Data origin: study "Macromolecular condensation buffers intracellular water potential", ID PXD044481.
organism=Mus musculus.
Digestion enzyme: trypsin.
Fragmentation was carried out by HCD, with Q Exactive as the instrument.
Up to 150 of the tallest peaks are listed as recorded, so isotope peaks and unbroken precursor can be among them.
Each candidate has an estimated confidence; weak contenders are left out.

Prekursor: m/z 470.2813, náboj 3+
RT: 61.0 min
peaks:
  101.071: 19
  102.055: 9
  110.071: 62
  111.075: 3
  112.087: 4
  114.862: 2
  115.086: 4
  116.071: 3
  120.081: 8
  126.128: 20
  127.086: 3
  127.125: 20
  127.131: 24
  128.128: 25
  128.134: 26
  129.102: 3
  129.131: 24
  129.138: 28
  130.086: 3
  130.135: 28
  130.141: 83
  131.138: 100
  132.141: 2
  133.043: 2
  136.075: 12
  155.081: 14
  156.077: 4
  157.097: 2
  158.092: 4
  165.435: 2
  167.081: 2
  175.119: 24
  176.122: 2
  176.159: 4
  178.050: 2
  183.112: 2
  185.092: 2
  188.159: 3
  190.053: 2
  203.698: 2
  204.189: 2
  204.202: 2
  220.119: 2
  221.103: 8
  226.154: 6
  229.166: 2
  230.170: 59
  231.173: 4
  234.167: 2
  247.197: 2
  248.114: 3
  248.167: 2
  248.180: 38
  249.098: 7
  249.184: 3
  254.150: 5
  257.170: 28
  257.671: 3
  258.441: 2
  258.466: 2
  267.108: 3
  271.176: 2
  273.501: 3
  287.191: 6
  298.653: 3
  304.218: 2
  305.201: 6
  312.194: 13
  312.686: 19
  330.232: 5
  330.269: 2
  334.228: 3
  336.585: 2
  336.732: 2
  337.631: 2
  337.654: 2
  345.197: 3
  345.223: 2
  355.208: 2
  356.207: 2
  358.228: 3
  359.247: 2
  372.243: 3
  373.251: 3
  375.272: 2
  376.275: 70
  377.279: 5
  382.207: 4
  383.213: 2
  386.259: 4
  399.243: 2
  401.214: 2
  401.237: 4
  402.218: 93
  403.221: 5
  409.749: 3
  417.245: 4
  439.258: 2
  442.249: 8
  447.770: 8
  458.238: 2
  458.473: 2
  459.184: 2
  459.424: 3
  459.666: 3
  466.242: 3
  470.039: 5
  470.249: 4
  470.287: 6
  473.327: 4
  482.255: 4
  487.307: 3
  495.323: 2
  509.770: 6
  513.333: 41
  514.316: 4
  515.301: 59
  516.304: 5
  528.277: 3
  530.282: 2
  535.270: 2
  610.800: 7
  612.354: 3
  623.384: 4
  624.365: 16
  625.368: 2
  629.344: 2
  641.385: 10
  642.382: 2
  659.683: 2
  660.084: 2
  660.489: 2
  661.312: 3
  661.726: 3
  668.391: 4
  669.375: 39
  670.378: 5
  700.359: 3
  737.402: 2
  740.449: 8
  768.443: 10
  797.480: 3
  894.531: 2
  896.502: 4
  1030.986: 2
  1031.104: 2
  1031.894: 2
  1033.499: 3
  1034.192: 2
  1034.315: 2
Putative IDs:
1. (+229.16)-GN(+0.98)LPGVQHK(+229.16) | 99%
Molecular formula: C57[13C]8H107N15[15N]2O17
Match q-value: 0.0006
From protein: Prolyl 4-hydroxylase subunit alpha-1 (P4ha1, Q60715)
Residues: 151-159
Organism: Mus musculus
Precursor neutral mass: 1407.822 Da
Order not shown by the fragments: none
Identified fragments: imm. Q (101.071), imm. H (110.071), imm. H iso1 (111.075), tag reporter (126.128), internal PG-CO (127.086), tag reporter (127.125), tag reporter (127.131), tag reporter (128.128), tag reporter (128.134), internal GV-CO (129.102), tag reporter (129.131), tag reporter (129.138), tag reporter (130.135), tag reporter (130.141), tag reporter (131.138), tag reporter iso1 (132.141), internal PG (155.081), internal GV (157.097), cleaved tag (230.170), cleaved tag iso1 (231.173), internal PGV (254.150), y2++ (257.170), y2++ iso1 (257.671), b1 (287.191), y3-NH3++ (312.686), y1-NH3 (359.247), y1 (376.275), y1 iso1 (377.279), internal PGVQ (382.207), internal PGVQ iso1 (383.213), y5++ (399.243), b2 (402.218), b2 iso1 (403.221), y6-NH3++ (439.258), y6++ (447.770), a3 (487.307), y2-H2O (495.323), y2 (513.333), b3 (515.301), b3 iso1 (516.304), b4 (612.354), y3-H2O (623.384), y3-NH3 (624.365), y3-NH3 iso1 (625.368), y3 (641.385), b5 (669.375), b5 iso1 (670.378), a6 (740.449), b6 (768.443), y5 (797.480), y6 (894.531), b7 (896.502)